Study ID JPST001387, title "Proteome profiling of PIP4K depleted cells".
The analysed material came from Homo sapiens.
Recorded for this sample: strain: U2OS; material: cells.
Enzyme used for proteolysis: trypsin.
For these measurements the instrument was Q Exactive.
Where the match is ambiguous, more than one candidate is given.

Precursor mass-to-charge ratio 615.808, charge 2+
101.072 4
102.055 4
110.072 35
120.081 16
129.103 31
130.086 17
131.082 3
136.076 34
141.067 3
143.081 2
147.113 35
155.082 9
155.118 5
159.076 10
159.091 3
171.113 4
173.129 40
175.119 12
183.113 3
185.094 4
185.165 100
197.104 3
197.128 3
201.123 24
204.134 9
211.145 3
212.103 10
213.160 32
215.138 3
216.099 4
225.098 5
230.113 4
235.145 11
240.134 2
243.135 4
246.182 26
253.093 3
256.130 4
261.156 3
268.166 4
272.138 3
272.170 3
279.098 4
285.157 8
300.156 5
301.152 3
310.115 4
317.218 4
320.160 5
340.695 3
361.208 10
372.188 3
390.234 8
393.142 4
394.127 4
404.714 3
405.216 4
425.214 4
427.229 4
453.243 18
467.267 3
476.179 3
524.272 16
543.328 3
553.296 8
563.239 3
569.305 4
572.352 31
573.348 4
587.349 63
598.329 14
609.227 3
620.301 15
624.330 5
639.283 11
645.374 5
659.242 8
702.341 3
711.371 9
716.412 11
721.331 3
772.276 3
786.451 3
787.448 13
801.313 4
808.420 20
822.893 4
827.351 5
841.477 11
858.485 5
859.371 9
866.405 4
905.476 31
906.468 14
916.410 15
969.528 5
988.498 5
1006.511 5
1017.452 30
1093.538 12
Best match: HSTPPSAYGSVK (near certain, 99%)
Modifications: none; Formula: C54H83N15O18; Calculated mass: 1229.6041 Da; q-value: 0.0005; Measured neutral mass: 1229.601 Da
Fragment assignments:
imm. H: 110.072
y1-H2O: 129.103
y1-NH3: 130.086
imm. Y: 136.076
y1: 147.113
a2: 197.104
b2: 225.098
y2: 246.182
int. PSA: 256.130
y4: 390.234
y8²⁺: 404.714
y9²⁺: 453.243
y5: 553.296
y6: 624.330
y7: 711.371
y8: 808.420
y9: 905.476
y10-H2O: 988.498
y10: 1006.511
y11: 1093.538